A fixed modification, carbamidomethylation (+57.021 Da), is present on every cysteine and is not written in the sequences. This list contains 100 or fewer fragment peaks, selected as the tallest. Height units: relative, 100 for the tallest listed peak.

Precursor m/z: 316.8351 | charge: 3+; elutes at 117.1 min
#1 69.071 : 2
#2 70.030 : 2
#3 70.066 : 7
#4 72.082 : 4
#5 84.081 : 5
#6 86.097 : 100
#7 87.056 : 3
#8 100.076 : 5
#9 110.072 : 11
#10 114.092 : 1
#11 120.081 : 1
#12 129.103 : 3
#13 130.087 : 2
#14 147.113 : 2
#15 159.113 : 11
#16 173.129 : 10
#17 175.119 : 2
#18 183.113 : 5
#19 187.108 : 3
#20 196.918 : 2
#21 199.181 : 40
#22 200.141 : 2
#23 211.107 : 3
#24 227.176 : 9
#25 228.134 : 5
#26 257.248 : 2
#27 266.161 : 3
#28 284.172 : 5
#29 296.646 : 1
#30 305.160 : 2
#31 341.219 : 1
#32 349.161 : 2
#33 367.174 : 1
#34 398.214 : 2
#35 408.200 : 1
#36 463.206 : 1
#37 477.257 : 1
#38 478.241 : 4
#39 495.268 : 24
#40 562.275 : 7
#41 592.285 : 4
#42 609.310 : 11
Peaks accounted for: y(1) +R = 175.119; y(4) +SYH = 562.275; b(2) +SV = 187.108; a(2) = 159.113; Imm-V = 72.082; Imm-L/I = 86.097; Imm-H = 110.072
Interpretation: SVSISYHR (medium)
Measured neutral mass: 947.483 Da

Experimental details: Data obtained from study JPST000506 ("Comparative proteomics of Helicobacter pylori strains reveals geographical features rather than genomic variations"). Recorded for this sample: organism: Helicobacter pylori. The sample was digested using trypsin.